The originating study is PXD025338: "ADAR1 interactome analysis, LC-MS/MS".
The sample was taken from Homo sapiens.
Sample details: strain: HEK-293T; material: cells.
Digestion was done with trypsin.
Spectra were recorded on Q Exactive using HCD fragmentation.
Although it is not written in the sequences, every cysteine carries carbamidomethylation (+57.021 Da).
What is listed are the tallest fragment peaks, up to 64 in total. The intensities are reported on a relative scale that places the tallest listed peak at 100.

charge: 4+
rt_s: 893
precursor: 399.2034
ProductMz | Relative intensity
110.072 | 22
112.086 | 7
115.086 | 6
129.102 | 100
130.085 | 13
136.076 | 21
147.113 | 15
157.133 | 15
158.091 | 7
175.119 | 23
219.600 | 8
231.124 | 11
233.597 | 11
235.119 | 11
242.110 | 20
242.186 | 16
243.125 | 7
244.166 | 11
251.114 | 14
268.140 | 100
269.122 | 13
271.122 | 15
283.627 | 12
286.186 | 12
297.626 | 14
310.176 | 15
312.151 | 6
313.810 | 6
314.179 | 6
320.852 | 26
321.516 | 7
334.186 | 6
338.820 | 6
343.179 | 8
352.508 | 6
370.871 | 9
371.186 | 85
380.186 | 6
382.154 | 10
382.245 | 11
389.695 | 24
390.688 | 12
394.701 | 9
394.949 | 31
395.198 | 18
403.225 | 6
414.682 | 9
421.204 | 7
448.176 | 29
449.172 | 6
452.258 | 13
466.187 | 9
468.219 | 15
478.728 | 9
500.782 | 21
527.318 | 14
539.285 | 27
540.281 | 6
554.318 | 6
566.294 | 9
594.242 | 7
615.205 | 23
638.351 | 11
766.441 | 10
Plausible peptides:
#1 CGKHQ[-17.0265]PHKVTQYK, probability 0.65
Observed mass: 1592.784 Da
Peak labels:
147.113: y1
310.176: y2
539.285: y4
638.351: y5
766.441: y6
452.258: y7²⁺
500.782: y8²⁺
334.186: y8³⁺
242.110: b4²⁺
594.242: b5
297.626: b5²⁺
414.682: b7²⁺
478.728: b8²⁺
352.508: b9³⁺
129.102: y1-H2O
130.085: y1-NH3
421.204: y3-NH3
466.187: b4-NH3
233.597: b4-NH3²⁺
394.701: prec-H2O⁴⁺
394.949: prec-NH3⁴⁺
110.072: imm(H)
136.076: imm(Y)
395.198: prec-NH3⁴⁺ 13C